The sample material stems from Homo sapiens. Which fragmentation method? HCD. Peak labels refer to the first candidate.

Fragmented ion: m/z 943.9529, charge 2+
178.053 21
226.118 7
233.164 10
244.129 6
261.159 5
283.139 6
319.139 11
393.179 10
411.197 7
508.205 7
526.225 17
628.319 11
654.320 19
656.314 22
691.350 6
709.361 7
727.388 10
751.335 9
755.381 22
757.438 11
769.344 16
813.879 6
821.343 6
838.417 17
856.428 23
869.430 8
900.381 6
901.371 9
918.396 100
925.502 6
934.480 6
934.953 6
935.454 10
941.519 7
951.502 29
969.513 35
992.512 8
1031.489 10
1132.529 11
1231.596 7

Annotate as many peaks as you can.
{"393.179": "y3 +KDM", "508.205": "y4 +D", "821.343": "y7 +GQQ", "918.396": "y8 +P", "1031.489": "y9 +I", "1132.529": "y10 +T", "1231.596": "y11 +V", "813.879": "y15²⁺", "261.159": "b2 +FL", "656.314": "b6", "755.381": "b7 +V", "856.428": "b8 +T", "969.513": "b9 +I", "869.430": "b16²⁺", "900.381": "y8-H2O", "901.371": "y8-NH3", "838.417": "b8-H2O", "951.502": "b9-H2O", "233.164": "a2", "628.319": "a6", "727.388": "a7", "941.519": "a9", "934.953": "parent-H2O²⁺", "244.129": "int DK", "283.139": "int PGQ", "411.197": "int PGQQ", "526.225": "int PGQQD", "654.320": "int PGQQDK", "935.454": "parent-H2O²⁺ 13C"}

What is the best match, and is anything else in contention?
FLSNGHVTIPGQQDKDM (almost certain)

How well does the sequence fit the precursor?
By calculation the m/z is 943.9569, which means an error of -4.2 ppm.

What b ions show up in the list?
b2, b6, b7, b8, b9 and b16.

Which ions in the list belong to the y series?
y3, y4, y7, y8, y9, y10, y11 and y15.